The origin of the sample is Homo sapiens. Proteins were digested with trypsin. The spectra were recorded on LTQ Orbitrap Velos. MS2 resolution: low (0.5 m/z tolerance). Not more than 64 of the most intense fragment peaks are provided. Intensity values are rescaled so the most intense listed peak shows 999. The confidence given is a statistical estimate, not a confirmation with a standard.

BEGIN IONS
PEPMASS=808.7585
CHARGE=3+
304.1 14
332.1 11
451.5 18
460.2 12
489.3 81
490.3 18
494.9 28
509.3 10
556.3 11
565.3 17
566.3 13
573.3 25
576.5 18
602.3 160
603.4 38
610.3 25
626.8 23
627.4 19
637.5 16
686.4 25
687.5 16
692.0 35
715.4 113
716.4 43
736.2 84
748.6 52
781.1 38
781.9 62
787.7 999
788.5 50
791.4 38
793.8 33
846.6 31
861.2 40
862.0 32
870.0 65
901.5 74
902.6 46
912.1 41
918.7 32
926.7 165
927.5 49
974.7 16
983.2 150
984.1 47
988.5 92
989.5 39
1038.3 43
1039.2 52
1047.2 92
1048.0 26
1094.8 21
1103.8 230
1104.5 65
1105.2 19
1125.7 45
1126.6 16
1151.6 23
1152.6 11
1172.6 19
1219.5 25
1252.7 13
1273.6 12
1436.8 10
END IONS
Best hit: AM[+15.9949]LQLLQDKDTYSWLLK[+57.0215]ER
How sure: fair
Alternative assignments: AM[+15.9949]LQLLQDKDTYSWLLKE[+57.0215]R - speculative
Annotation, assuming the first: y17 2+ = 1103.8; y14 2+ = 926.7; y4 = 602.3; y15 2+ = 983.2; y5 = 715.4; y16 2+ = 1047.2; y7 = 988.5; y17 3+ = 736.2; y3 = 489.3; y6 = 901.5; y13 2+ = 870.0; y11 2+ = 748.6; y6 isotope = 902.6; b18 2+ = 1125.7; y5 isotope = 716.4; b15 2+ = 912.1; y7 isotope = 989.5; y4 isotope = 603.4; b14-H2O 2+ = 846.6; y7 2+ = 494.9; b6 = 686.4; b5 = 573.3; y9 2+ = 626.8; y8 = 1151.6; b10 = 1172.6; y3 isotope = 490.3; y9 = 1252.7; b11 = 1273.6; b4 = 460.2; b3 = 332.1; y8 isotope = 1152.6; b12 = 1436.8